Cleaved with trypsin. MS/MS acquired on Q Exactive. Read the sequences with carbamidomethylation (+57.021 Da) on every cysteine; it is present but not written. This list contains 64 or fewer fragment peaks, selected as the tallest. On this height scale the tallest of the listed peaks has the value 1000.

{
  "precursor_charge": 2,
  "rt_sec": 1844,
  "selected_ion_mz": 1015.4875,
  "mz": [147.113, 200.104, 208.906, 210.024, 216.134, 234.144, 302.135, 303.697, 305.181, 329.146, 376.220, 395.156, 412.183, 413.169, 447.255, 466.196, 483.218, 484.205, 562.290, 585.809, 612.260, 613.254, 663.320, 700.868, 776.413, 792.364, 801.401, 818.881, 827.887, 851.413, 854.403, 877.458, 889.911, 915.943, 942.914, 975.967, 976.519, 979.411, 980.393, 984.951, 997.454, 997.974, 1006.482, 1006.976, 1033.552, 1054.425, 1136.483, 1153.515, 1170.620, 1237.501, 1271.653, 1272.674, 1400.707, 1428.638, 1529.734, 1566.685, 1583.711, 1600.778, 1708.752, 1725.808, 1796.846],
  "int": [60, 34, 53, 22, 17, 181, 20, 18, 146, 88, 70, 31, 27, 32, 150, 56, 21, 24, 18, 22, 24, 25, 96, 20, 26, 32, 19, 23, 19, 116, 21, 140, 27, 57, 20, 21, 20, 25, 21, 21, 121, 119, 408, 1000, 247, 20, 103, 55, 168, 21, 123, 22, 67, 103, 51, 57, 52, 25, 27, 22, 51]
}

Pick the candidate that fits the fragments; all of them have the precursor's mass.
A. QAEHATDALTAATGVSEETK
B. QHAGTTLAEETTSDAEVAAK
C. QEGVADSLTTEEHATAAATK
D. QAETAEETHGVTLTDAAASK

QAETAEETHGVTLTDAAASK (D).

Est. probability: 99%
Peak labels: 1006.976 [parent-NH3++] | 1006.482 [parent-H2O++] | 1033.552 [y11+] | 234.144 [y2+] | 1170.620 [y12+] | 447.255 [y5+] | 305.181 [y3+] | 877.458 [y9+] | 1271.653 [y13+] | 851.413 [y17++] | 1136.483 [b11-NH3+] | 663.320 [y7+] | 329.146 [b3+] | 376.220 [y4+] | 1400.707 [y14+] | 147.113 [y1+] | 1566.685 [b15-NH3+] | 915.943 [y18++] | 1153.515 [b11+] | 1583.711 [b15+] | 1796.846 [b18+] | 1529.734 [y15+] | 200.104 [b2+] | 413.169 [b4-NH3+] | 792.364 [b15++] | 412.183 [b4-H2O+] | 1708.752 [b17-NH3+] | 889.911 [b18-H2O++] | 776.413 [y8+] | 1600.778 [y16+] | 979.411 [b9-H2O+] | 613.254 [b6-NH3+] | 484.205 [b5-NH3+] | 612.260 [b6-H2O+] | 818.881 [b16-H2O++] | 1725.808 [b17+] | 585.809 [y12++] | 980.393 [b9-NH3+] | 483.218 [b5-H2O+] | 854.403 [b17-H2O++] | 1054.425 [b10+] | 700.868 [y14++] | 976.519 [y10+] | 302.135 [int(AET)] | 827.887 [b16++] | 562.290 [y6+] | 216.134 [y2-H2O+]